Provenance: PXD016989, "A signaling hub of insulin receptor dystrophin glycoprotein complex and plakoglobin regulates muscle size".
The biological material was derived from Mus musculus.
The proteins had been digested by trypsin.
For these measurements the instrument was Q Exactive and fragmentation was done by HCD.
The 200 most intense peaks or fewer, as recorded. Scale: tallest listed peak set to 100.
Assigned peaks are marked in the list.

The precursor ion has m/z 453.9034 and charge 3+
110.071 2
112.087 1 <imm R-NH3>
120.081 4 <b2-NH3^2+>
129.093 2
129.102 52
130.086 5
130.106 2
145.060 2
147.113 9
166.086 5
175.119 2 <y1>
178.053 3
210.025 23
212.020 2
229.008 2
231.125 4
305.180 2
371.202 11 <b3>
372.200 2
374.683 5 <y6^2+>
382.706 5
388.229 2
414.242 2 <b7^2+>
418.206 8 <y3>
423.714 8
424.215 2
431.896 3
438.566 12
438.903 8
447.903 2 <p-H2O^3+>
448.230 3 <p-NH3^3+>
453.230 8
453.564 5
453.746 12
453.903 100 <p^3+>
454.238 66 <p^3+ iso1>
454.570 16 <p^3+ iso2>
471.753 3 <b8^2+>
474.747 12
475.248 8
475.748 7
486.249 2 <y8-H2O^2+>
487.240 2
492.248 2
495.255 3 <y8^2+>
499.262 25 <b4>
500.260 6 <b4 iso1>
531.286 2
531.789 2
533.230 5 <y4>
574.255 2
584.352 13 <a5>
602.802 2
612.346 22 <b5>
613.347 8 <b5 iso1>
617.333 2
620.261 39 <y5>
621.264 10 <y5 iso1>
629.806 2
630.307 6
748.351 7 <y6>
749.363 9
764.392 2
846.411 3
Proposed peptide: RVDQLKSDQS[+27.9949]R 85%; or anything else 15%
Monoisotopic mass: 1358.6902 Da
Precursor mass error: -1.4 ppm
Bond coverage: 7 of 10
Organism: Homo sapiens
Neutral mass: 1358.688 Da
Residues whose order the peaks leave open: R1-D3, Q9-S10